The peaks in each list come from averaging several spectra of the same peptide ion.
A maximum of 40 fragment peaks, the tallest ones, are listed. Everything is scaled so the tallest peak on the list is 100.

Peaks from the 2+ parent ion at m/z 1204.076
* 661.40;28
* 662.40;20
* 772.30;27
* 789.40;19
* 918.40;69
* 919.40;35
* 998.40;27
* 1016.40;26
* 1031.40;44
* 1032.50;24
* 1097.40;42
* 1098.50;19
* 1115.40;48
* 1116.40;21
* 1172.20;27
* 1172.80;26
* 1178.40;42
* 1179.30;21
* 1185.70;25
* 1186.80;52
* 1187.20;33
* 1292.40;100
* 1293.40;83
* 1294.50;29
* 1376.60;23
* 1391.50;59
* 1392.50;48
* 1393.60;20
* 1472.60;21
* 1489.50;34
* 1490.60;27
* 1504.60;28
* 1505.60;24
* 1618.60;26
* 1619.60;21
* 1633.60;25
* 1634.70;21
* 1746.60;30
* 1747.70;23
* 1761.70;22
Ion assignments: y_7 at 789.40 | y_8 at 918.40 | y_9 at 1031.40 | y_10 at 1178.40 | y_11 at 1292.40 | y_12 at 1391.50 | y_13 at 1504.60 | y_14 at 1633.60 | y_15 at 1761.70 | b_9 at 1016.40 | b_10 at 1115.40 | b_12 at 1376.60 | b_13 at 1489.50 | b_14 at 1618.60 | b_15 at 1746.60 | y_7-17 at 772.30 | b_9-18 at 998.40 | b_10-18 at 1097.40 | b_13-17 at 1472.60 | y_8 M+1 at 919.40 | y_9 M+1 at 1032.50 | b_10-18 M+1 at 1098.50 | b_10 M+1 at 1116.40 | y_10 M+1 at 1179.30 | y_11 M+1 at 1293.40 | y_12 M+1 at 1392.50 | b_13 M+1 at 1490.60 | y_13 M+1 at 1505.60 | b_14 M+1 at 1619.60 | y_14 M+1 at 1634.70 | b_15 M+1 at 1747.70
Interpretation: SGTTWIQEIVNM(+15.99)IEQNGDVEK, secure, 99%
Chemical formula: C102H163N27O38S; Bond coverage: 10 of 20; Protein's organism: Rattus norvegicus; Order not shown by the fragments: S1-I6, N16-K21

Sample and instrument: The sample comes from Rattus norvegicus. These are CID spectra. MS2 resolution: low (0.5 m/z tolerance).